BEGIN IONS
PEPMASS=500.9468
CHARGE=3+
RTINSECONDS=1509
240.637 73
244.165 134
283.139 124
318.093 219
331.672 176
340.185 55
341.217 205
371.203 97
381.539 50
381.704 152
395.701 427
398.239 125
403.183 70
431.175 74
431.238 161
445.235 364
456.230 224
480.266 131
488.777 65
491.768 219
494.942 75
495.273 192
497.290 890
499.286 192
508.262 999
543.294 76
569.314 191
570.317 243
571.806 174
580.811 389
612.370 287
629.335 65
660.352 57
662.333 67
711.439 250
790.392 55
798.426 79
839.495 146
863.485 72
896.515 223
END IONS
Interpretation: VRDHPGQVLTGPPK, probability 99%
Modifications: none
Share of listed intensity explained: 75%
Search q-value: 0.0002
Order taken from the database: V1-D3, P13-K14
Identified fragments:
- 244.165: y(2)
- 341.217: y(3)
- 398.239: y(4)
- 499.286: y(5)
- 612.370: y(6)
- 711.439: y(7)
- 839.495: y(8)
- 896.515: y(9)
- 497.290: y(10)^2
- 371.203: b(3)
- 508.262: b(4)
- 662.333: b(6)
- 331.672: b(6)^2
- 790.392: b(7)
- 395.701: b(7)^2
- 445.235: b(8)^2
- 580.811: b(11)^2
- 629.335: b(12)^2
- 488.777: y(10)-NH3^2
- 543.294: b(10)-H2O^2
- 571.806: b(11)-H2O^2
- 480.266: a(4)
- 494.942: parent-H2O^3
- 495.273: parent-NH3^3
- 283.139: internal PGQ

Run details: Organisms in this study: Yarrowia lipolytica and Rhodotorula toruloides. Sample details: strain: IFO0880; material: cells; method: label-free data-dependent acquisition, Orbitrap Fusion Lumos. Digestion enzyme: trypsin. Frag. method: HCD.